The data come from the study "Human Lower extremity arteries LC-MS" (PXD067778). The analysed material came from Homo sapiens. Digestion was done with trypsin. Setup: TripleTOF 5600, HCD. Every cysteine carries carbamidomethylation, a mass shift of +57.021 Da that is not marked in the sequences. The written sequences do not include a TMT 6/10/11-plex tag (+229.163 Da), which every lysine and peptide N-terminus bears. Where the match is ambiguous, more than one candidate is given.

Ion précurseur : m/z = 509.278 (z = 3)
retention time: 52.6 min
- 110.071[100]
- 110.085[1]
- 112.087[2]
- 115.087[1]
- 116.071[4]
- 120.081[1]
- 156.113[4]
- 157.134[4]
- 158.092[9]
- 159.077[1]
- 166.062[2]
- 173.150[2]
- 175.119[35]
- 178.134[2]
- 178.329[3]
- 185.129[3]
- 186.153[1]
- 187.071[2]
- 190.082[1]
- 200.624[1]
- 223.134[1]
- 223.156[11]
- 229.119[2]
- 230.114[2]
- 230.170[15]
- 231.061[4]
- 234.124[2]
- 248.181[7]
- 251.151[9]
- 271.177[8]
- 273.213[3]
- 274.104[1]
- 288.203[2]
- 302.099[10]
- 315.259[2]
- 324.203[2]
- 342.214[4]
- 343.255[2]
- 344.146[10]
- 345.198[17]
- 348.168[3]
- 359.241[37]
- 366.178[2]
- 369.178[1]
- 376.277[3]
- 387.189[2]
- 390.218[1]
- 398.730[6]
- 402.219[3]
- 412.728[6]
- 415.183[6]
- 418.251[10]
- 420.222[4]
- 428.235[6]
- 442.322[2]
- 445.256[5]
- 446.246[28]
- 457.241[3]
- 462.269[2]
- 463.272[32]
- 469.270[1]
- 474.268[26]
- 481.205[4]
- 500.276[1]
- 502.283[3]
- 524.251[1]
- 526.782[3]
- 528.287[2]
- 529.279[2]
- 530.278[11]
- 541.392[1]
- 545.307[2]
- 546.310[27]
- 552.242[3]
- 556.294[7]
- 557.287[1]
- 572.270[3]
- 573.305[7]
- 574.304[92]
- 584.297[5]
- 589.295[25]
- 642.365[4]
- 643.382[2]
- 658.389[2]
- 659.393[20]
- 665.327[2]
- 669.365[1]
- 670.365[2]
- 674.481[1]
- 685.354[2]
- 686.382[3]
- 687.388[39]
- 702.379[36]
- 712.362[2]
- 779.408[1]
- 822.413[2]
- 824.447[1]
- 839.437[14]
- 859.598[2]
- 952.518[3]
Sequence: DTQIHLDDALR
Assignment confidence: 0.35
Other candidates: DTQLHLDDALR, probability 0.30; DTQLHLDDAIR, probability 0.30
Leucine and isoleucine cannot be told apart here.
Measured neutral mass: 1524.812 Da
Peak labels, assuming the first: 110.071 Imm-H, 112.087 Imm-R-17, 157.134 internal AL-28, 158.092 y1-17, 159.077 internal DA-28, 175.119 y1, 185.129 internal AL, 187.071 internal DA, 223.156 internal IH-28, 229.119 internal LD, 230.114 internal TQ, 230.170 intact tag, 231.061 internal DD, 251.151 internal IH, 271.177 y2-17, 288.203 y2, 302.099 internal DDA, 342.214 y3-17, 344.146 internal LDD, 345.198 b1, 359.241 y3, 366.178 internal HLD, 412.728 b5^2+, 415.183 internal LDDA, 418.251 a2, 420.222 y7^2+, 428.235 b2-18, 446.246 b2, 457.241 y4-17, 469.270 b6^2+, 474.268 y4, 481.205 internal HLDD, 526.782 b7^2+, 546.310 a3, 556.294 b3-18, 572.270 y5-17, 574.304 b3, 584.297 b8^2+, 589.295 y5, 659.393 a4, 670.365 b4-17, 685.354 y6-17, 687.388 b4, 702.379 y6, 822.413 y7-17, 824.447 b5, 839.437 y7, 952.518 y8